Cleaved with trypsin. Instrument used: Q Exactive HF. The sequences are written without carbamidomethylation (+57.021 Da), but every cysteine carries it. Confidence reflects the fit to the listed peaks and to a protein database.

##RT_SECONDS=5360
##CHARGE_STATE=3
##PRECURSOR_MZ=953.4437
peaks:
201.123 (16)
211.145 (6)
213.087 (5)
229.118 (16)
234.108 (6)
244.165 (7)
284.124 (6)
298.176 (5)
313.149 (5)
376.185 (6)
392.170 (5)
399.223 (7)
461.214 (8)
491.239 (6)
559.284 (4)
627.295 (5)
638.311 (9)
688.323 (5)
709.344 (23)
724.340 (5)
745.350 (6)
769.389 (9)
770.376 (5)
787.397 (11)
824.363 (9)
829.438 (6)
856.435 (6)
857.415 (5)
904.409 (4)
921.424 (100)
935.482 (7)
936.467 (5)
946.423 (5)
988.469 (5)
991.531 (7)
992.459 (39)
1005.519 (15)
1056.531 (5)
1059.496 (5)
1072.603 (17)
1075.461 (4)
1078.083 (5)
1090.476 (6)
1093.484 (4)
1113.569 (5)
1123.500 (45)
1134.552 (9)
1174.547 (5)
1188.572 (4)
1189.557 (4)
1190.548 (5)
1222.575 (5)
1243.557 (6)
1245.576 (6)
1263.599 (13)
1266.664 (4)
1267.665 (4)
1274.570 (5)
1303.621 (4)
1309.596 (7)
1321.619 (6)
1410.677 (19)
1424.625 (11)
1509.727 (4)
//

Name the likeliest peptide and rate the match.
{"DIFPNTVFADSNIDSVMAPDAFVCGR": "99%"}

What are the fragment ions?
921.424 y8 | 1123.500 y10 | 992.459 y9 | 709.344 y6 | 201.123 a2 | 229.118 b2 | 1424.625 y13 | 787.397 b7 | 769.389 b7-H2O | 638.311 y5 | 824.363 y7 | 461.214 y8(2+) | 1309.596 y12 | 1321.619 b12 | 376.185 b3 | 491.239 y4 | 284.124 internal-APD | 313.149 internal-PNT | 770.376 b7-NH3 | 688.323 b6 | 988.469 b9-NH3 | 392.170 y3 | 213.087 internal-PD | 1190.548 b11-NH3 | 1222.575 y11 | 1189.557 b11-H2O | 559.284 internal-PNTVF

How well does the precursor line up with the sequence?
By calculation the m/z is 953.4423, which means an error of +1.5 ppm.

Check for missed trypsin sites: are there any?
None present.

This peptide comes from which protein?
Coagulation factor XI (F11, P03951), residues 203 to 228.

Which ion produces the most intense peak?
Peak at m/z 921.424, assigned y8: the last 8 residues (PDAFVCGR), charge 1+.